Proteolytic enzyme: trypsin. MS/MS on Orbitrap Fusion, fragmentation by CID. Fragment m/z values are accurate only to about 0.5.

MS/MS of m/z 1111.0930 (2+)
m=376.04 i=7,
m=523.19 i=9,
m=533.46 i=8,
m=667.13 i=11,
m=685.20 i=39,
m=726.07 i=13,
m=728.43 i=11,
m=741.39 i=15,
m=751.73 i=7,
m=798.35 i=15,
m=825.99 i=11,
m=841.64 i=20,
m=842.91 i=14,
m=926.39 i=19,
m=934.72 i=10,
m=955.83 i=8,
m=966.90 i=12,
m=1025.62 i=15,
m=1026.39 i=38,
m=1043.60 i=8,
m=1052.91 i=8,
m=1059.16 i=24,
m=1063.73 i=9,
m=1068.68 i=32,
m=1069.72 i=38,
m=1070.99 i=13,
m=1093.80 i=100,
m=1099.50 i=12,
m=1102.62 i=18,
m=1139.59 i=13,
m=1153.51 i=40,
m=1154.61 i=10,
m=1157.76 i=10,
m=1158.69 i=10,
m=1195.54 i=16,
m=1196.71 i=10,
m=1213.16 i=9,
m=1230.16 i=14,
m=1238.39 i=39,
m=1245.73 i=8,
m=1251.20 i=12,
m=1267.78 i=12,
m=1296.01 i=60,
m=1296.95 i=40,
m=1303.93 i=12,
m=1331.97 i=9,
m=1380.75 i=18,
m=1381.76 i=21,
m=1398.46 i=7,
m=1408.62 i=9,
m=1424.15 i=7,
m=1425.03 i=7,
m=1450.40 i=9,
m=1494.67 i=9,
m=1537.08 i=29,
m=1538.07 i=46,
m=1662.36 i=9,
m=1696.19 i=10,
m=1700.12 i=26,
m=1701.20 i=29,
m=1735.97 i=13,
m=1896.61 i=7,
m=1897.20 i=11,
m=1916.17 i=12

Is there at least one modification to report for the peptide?
Yes, it carries a TMT 6/10/11-plex tag on the N-terminus and carbamidomethylation on C16.

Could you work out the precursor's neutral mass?
2220.171 Da = 2 × (m/z − 1.00728).

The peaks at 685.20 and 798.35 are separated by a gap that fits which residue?
It works out to 113.15, which fits leucine or isoleucine (L/I) (residue mass 113.08).

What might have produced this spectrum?
(tmt)-SVLQAINLQVQIYNTC(cam)Q
P(correct): 0.99

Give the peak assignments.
{"1296.01": "b(10)", "1153.51": "y(9)", "1296.95": "b(10) 13C", "685.20": "y(5)", "1068.68": "b(8)", "1701.20": "b(13) 13C", "1537.08": "b(12)", "1700.12": "b(13)", "841.64": "b(6)", "926.39": "y(7)", "1380.75": "y(11)", "798.35": "y(6)", "1025.62": "y(8)", "728.43": "b(5)", "1897.20": "b(15)-H2O", "1154.61": "y(9) 13C", "955.83": "b(7)", "1424.15": "b(11)", "1425.03": "b(11) 13C"}

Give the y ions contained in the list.
y5, y6, y7, y8, y9 and y11.